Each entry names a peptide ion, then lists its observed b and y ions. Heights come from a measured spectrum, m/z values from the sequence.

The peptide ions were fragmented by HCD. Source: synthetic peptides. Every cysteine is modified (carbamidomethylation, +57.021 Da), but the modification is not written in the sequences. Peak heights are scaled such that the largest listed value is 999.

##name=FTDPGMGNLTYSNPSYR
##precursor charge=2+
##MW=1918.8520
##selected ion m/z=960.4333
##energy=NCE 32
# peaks
778.862 (999) <y14++>
987.453 (998) <y8>
1271.601 (996) <y11>
886.405 (596) <y7>
522.267 (531) <y4>
1556.716 (463) <y14>
723.342 (433) <y6>
1100.537 (351) <y9>
1214.580 (251) <y10>
636.304 (237) <y11++>
636.310 (237) <y5>
1459.663 (233) <y13>
175.119 (226) <y1>
1402.642 (225) <y12>
649.265 (89) <b6>
364.150 (81) <b3>
820.329 (72) <b8>
1671.743 (61) <y15>
933.413 (51) <b9>
518.225 (49) <b5>
706.286 (49) <b7>
338.182 (40) <y2>
425.214 (39) <y3>
249.123 (35) <b2>
836.375 (26) <y15++>

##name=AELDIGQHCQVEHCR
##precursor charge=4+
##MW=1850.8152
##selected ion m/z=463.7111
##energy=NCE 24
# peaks
551.252 (999) <y13+++>
655.777 (741) <y10++>
769.833 (525) <y12++>
201.087 (414) <b2>
201.089 (414) <y4+++>
712.320 (406) <y11++>
475.215 (359) <y11+++>
513.558 (309) <y12+++>
437.521 (234) <y10+++>
563.237 (178) <y8++>
472.209 (99) <y3>
601.251 (64) <y4>
594.267 (63) <y14+++>
700.320 (45) <y5>
988.409 (29) <y7>
175.119 (27) <y1>
494.708 (27) <y7++>
236.608 (23) <y3++>

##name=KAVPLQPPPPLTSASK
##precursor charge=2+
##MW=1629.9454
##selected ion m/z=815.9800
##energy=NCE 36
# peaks
994.557 (999) <y10>
800.451 (373) <y8>
897.504 (370) <y9>
299.208 (213) <b3>
637.403 (151) <b6>
497.782 (71) <y10++>
234.145 (69) <y2>
703.398 (65) <y7>
1332.752 (60) <y13>
449.256 (59) <y9++>
620.377 (44) <b12++>
392.214 (44) <y4>
396.261 (38) <b4>
509.345 (38) <b5>
464.784 (36) <b9++>
493.262 (34) <y5>
200.139 (34) <b2>
147.113 (29) <y1>
400.729 (29) <y8++>
734.456 (21) <b7>
305.182 (20) <y3>
416.258 (20) <b8++>
1138.698 (7) <b11>
513.311 (7) <b10++>
606.346 (7) <y6>
928.561 (6) <b9>
831.509 (5) <b8>
1122.615 (5) <y11>
1235.699 (4) <y12>

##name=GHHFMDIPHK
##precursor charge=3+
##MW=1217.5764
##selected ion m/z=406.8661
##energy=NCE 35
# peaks
381.224 (999) <y3>
332.147 (622) <b3>
284.172 (425) <y2>
479.215 (362) <b4>
363.145 (308) <b6++>
195.088 (283) <b2>
725.282 (272) <b6>
147.113 (198) <y1>
609.336 (132) <y5>
191.116 (85) <y3++>
494.309 (72) <y4>
838.366 (70) <b7>
740.376 (54) <y6>
610.255 (51) <b5>
305.631 (47) <b5++>
240.111 (46) <b4++>
166.577 (33) <b3++>
247.658 (29) <y4++>
419.687 (26) <b7++>
512.755 (24) <y8++>
887.444 (19) <y7>
370.692 (11) <y6++>

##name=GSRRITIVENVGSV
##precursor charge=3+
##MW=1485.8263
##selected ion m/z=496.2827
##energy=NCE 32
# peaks
563.820 (999) <b10++>
641.865 (480) <b12++>
506.799 (217) <b9++>
118.086 (186) <y1>
671.395 (186) <b6>
685.381 (184) <b13++>
613.354 (180) <b11++>
205.118 (141) <y2>
671.894 (119) <y12++>
442.277 (58) <b8++>
145.061 (48) <b2>
262.140 (25) <y3>
392.743 (16) <b7++>
457.263 (11) <b4>
1126.633 (10) <b10>
570.347 (8) <b5>
336.201 (8) <b6++>

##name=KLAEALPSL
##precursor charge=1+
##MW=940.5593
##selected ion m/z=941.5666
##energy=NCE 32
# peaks
626.387 (999) <b6>
513.303 (305) <b5>
316.187 (260) <y3>
442.266 (125) <b4>
313.223 (84) <b3>
429.271 (68) <y4>
242.186 (57) <b2>
723.440 (49) <b7>
810.472 (38) <b8>
219.134 (16) <y2>
500.308 (7) <y5>
700.388 (6) <y7>

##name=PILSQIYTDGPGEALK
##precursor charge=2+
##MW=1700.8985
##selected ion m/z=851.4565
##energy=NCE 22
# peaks
1050.510 (999) <y10>
652.403 (766) <b6>
671.372 (621) <y7>
211.144 (588) <b2>
887.447 (523) <y9>
324.228 (492) <b3>
539.319 (452) <b5>
1163.594 (449) <y11>
1378.685 (414) <y13>
1031.541 (302) <b9>
1491.769 (271) <y14>
786.399 (250) <y8>
815.466 (242) <b7>
411.260 (227) <b4>
746.388 (195) <y14++>
331.234 (187) <y3>
147.113 (162) <y1>
260.197 (150) <y2>
1291.653 (149) <y12>
614.351 (147) <y6>
916.514 (113) <b8>
1371.679 (82) <b13>
1442.716 (64) <b14>
1555.800 (44) <b15>
1088.562 (38) <b10>
460.277 (37) <y4>

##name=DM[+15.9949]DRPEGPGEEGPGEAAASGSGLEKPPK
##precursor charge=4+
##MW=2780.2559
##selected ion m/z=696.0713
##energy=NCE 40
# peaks
341.218 (999) <y3>
244.166 (302) <y2>
817.315 (234) <b7>
469.313 (146) <y4>
999.547 (130) <y10>
760.293 (112) <b6>
1070.584 (98) <y11>
912.515 (96) <y9>
147.113 (91) <y1>
1100.431 (80) <b10>
534.198 (79) <b4>
1141.621 (74) <y12>
768.461 (66) <y7>
500.277 (63) <y10++>
598.356 (63) <y5>
971.389 (58) <b9>
486.198 (49) <b9++>
748.391 (46) <y16++>
1286.495 (46) <b12>
535.796 (40) <y11++>
499.263 (36) <y16+++>
855.493 (36) <y8>
1212.658 (34) <y13>
711.440 (33) <y6>
1229.474 (29) <b11>
263.070 (29) <b2>
428.250 (28) <y8++>
550.719 (27) <b10++>
171.113 (27) <y3++>
606.833 (24) <y13++>
456.761 (22) <y9++>
571.314 (22) <y12++>
409.161 (21) <b7++>
776.902 (21) <y17++>
378.097 (17) <b3>
384.734 (17) <y7++>
643.751 (16) <b12++>
1398.722 (13) <y15>

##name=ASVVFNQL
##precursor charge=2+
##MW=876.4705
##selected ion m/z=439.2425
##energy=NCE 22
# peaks
357.213 (999) <b4>
258.145 (933) <b3>
159.076 (822) <b2>
132.102 (782) <y1>
374.203 (659) <y3>
521.272 (628) <y4>
260.160 (448) <y2>
746.383 (374) <b7>
620.340 (315) <y5>
618.325 (224) <b6>
719.409 (198) <y6>